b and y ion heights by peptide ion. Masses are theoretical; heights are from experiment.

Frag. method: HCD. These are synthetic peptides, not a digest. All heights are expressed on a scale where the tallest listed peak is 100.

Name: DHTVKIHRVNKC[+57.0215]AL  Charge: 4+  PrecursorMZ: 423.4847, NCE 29
mz 132.102 abund 42 y1
mz 203.139 abund 9 y2
mz 253.093 abund 77 b2
mz 291.156 abund 2 b5 2+
mz 333.184 abund 14 y8 3+
mz 347.698 abund 12 b6 2+
mz 354.141 abund 25 b3
mz 363.170 abund 4 y3
mz 370.878 abund 30 y9 3+
mz 413.577 abund 11 y10 3+
mz 430.742 abund 8 y7 2+
mz 443.590 abund 7 b11 3+
mz 446.599 abund 10 y11 3+
mz 453.209 abund 14 b4
mz 480.282 abund 71 y12 3+
mz 491.265 abund 13 y4
mz 496.933 abund 16 b12 3+
mz 499.272 abund 100 y8 2+
mz 520.612 abund 56 b13 3+
mz 525.968 abund 8 y13 3+
mz 555.814 abund 58 y9 2+
mz 581.304 abund 10 b5
mz 600.833 abund 2 b10 2+
mz 619.861 abund 24 y10 2+
mz 664.881 abund 8 b11 2+
mz 669.395 abund 2 y11 2+
mz 694.388 abund 2 b6
mz 704.376 abund 2 y6

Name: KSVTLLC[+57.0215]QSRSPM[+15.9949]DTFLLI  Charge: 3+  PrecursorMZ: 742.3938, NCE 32
mz 132.102 abund 48 y1
mz 245.186 abund 93 y2
mz 315.203 abund 10 b3
mz 321.713 abund 4 b6 2+
mz 358.270 abund 4 y3
mz 401.728 abund 6 b7 2+
mz 416.250 abund 5 b4
mz 529.334 abund 17 b5
mz 587.324 abund 11 b10 2+
mz 630.840 abund 8 b11 2+
mz 642.419 abund 23 b6
mz 752.884 abund 21 b13 2+
mz 802.449 abund 7 b7
mz 810.398 abund 43 b14 2+
mz 860.921 abund 71 b15 2+
mz 934.456 abund 100 b16 2+
mz 990.998 abund 60 b17 2+
mz 1047.540 abund 6 b18 2+
mz 1173.641 abund 5 b10
mz 1260.673 abund 5 b11

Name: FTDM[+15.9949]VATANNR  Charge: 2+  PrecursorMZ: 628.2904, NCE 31
mz 175.119 abund 10 y1
mz 249.123 abund 8 b2
mz 403.205 abund 11 y3
mz 446.719 abund 3 y8 2+
mz 474.242 abund 19 y4
mz 504.232 abund 2 y9 2+
mz 511.186 abund 12 b4
mz 575.290 abund 45 y5
mz 610.254 abund 4 b5
mz 646.327 abund 100 y6
mz 745.395 abund 40 y7
mz 892.431 abund 8 y8
mz 1007.457 abund 17 y9
mz 1108.505 abund 2 y10

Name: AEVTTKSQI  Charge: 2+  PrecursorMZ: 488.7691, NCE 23
mz 132.102 abund 9 y1
mz 201.087 abund 100 b2
mz 260.160 abund 1 y2
mz 300.155 abund 25 b3
mz 339.195 abund 1 y6 2+
mz 347.193 abund 2 y3
mz 388.729 abund 19 y7 2+
mz 401.203 abund 8 b4
mz 423.222 abund 4 b8 2+
mz 453.251 abund 3 y8 2+
mz 475.287 abund 7 y4
mz 502.251 abund 2 b5
mz 576.335 abund 28 y5
mz 630.346 abund 2 b6
mz 677.383 abund 84 y6
mz 717.378 abund 3 b7
mz 776.451 abund 83 y7
mz 845.436 abund 13 b8
mz 905.494 abund 1 y8

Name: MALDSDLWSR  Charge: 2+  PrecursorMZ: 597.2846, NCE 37
mz 175.119 abund 33 y1
mz 203.085 abund 74 b2
mz 262.151 abund 16 y2
mz 316.169 abund 6 b3
mz 448.230 abund 20 y3
mz 561.314 abund 67 y4
mz 676.341 abund 15 y5
mz 746.339 abund 2 b7
mz 763.373 abund 83 y6
mz 878.400 abund 100 y7
mz 991.484 abund 67 y8
mz 1062.521 abund 38 y9

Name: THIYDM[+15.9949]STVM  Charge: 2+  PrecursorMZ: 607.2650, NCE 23
mz 150.058 abund 98 y1
mz 249.127 abund 72 y2
mz 389.165 abund 18 b6 2+
mz 483.205 abund 26 b8 2+
mz 515.261 abund 11 b4
mz 532.740 abund 27 b9 2+
mz 777.324 abund 35 b6
mz 864.356 abund 17 b7
mz 965.403 abund 93 b8
mz 1064.472 abund 100 b9

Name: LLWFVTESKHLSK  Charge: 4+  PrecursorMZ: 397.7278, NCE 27
mz 147.113 abund 21 y1
mz 227.175 abund 25 b2
mz 234.145 abund 21 y2
mz 242.648 abund 3 y4 2+
mz 306.695 abund 2 y5 2+
mz 310.507 abund 13 y8 3+
mz 347.229 abund 12 y3
mz 350.211 abund 17 y6 2+
mz 413.255 abund 37 b3
mz 414.732 abund 10 y7 2+
mz 454.579 abund 4 y11 3+
mz 465.256 abund 100 y8 2+
mz 484.288 abund 29 y4
mz 514.790 abund 39 y9 2+
mz 560.323 abund 19 b4
mz 588.325 abund 60 y10 2+
mz 612.383 abund 3 y5
mz 681.364 abund 12 y11 2+
mz 699.415 abund 37 y6
mz 828.457 abund 13 y7
mz 929.505 abund 21 y8
mz 1028.573 abund 2 y9

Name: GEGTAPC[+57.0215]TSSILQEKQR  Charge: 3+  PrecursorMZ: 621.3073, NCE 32
mz 175.119 abund 3 y1
mz 187.071 abund 16 b2
mz 244.093 abund 6 b3
mz 280.661 abund 1 y4 2+
mz 303.178 abund 4 y2
mz 345.140 abund 4 b4
mz 401.233 abund 2 y6 2+
mz 416.178 abund 3 b5
mz 431.272 abund 5 y3
mz 457.775 abund 1 y7 2+
mz 501.291 abund 1 y8 2+
mz 544.807 abund 2 y9 2+
mz 560.315 abund 6 y4
mz 595.330 abund 5 y10 2+
mz 675.346 abund 13 y11 2+
mz 688.374 abund 12 y5
mz 723.872 abund 100 y12 2+
mz 759.391 abund 22 y13 2+
mz 801.458 abund 15 y6
mz 809.914 abund 2 y14 2+
mz 838.425 abund 12 y15 2+
mz 914.542 abund 4 y7
mz 1001.574 abund 6 y8
mz 1088.606 abund 9 y9
mz 1189.654 abund 11 y10
mz 1349.684 abund 3 y11
mz 1446.737 abund 1 y12

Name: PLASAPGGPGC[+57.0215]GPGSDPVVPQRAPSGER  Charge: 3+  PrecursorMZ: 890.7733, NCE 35
mz 175.119 abund 13 y1
mz 211.144 abund 28 b2
mz 282.181 abund 15 b3
mz 361.183 abund 1 y3
mz 369.213 abund 8 b4
mz 440.250 abund 3 b5
mz 448.215 abund 1 y4
mz 499.262 abund 7 y9 2+
mz 545.268 abund 7 y5
mz 548.797 abund 2 y10 2+
mz 616.305 abund 7 y6
mz 646.857 abund 100 y12 2+
mz 704.371 abund 1 y13 2+
mz 747.887 abund 1 y14 2+
mz 776.397 abund 1 y15 2+
mz 824.924 abund 7 y16 2+
mz 853.434 abund 9 y17 2+
mz 933.450 abund 3 y18 2+
mz 961.961 abund 3 y19 2+
mz 997.517 abund 3 y9
mz 1010.487 abund 5 y20 2+
mz 1022.472 abund 1 b12
mz 1038.998 abund 2 y21 2+
mz 1063.526 abund 1 b23 2+
mz 1067.508 abund 5 y22 2+
mz 1096.586 abund 1 y10
mz 1116.035 abund 19 y23 2+
mz 1151.553 abund 2 y24 2+
mz 1195.069 abund 2 y25 2+
mz 1230.588 abund 2 y26 2+
mz 1287.130 abund 1 y27 2+
mz 1292.707 abund 19 y12

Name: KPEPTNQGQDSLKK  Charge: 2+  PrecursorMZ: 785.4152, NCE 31
mz 147.113 abund 10 y1
mz 226.155 abund 34 b2
mz 275.208 abund 30 y2
mz 355.198 abund 44 b3
mz 475.324 abund 31 y4
mz 548.257 abund 9 b10 2+
mz 608.320 abund 49 y11 2+
mz 667.341 abund 8 b6
mz 672.841 abund 18 y12 2+
mz 712.362 abund 23 b13 2+
mz 721.368 abund 100 y13 2+
mz 775.431 abund 8 y7
mz 795.400 abund 10 b7
mz 1095.506 abund 30 b10
mz 1182.539 abund 14 b11
mz 1215.633 abund 81 y11
mz 1295.623 abund 70 b12
mz 1344.675 abund 23 y12
mz 1441.728 abund 17 y13

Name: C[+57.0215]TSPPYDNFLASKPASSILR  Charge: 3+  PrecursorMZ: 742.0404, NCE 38
mz 175.119 abund 18 y1
mz 262.086 abund 16 b2
mz 288.203 abund 3 y2
mz 349.118 abund 7 b3
mz 372.224 abund 7 y7 2+
mz 436.272 abund 2 y8 2+
mz 488.319 abund 3 y4
mz 575.351 abund 9 y5
mz 646.388 abund 9 y6
mz 743.441 abund 100 y7
mz 759.917 abund 2 y14 2+
mz 841.449 abund 2 y15 2+
mz 871.536 abund 11 y8
mz 889.975 abund 11 y16 2+
mz 938.502 abund 24 y17 2+
mz 958.568 abund 29 y9
mz 1029.605 abund 39 y10
mz 1142.689 abund 20 y11
mz 1289.758 abund 5 y12
mz 1403.801 abund 5 y13
mz 1518.828 abund 3 y14